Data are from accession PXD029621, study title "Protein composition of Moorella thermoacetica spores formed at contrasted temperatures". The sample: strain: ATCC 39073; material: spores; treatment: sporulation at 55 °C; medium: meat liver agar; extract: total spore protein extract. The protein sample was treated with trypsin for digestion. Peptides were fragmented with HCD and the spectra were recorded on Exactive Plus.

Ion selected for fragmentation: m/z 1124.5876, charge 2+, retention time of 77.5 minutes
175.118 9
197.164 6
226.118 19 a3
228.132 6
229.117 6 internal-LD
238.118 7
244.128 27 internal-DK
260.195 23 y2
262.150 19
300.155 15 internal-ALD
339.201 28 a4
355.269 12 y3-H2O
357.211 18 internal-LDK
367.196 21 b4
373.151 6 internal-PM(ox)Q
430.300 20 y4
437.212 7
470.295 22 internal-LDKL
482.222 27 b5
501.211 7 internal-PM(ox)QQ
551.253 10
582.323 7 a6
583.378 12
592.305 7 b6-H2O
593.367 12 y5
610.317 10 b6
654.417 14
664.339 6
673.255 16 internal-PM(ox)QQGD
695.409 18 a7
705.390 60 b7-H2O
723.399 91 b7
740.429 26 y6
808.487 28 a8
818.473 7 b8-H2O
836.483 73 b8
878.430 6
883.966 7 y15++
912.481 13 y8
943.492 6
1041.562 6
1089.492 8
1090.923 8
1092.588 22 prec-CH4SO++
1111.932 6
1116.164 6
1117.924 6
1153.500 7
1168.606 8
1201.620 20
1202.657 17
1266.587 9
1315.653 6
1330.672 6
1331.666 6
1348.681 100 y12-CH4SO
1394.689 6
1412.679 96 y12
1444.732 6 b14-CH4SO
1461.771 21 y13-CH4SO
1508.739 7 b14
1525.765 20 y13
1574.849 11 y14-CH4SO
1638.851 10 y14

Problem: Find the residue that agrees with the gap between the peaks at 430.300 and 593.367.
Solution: Taking the difference yields 163.067, in agreement with tyrosine (Y), residue mass 163.063.

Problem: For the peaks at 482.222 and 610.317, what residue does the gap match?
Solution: Here the gap is 128.095, a match for lysine (K) with its residue mass of 128.095.

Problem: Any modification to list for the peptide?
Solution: Yes. On the peptide: cyclisation to pyroglutamate on the N-terminus and oxidation on M10.

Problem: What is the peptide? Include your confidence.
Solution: (pyro)-QAALDKLLPM(ox)QQGDFYGILK
How sure: very strong, 99%
Close rivals: n/a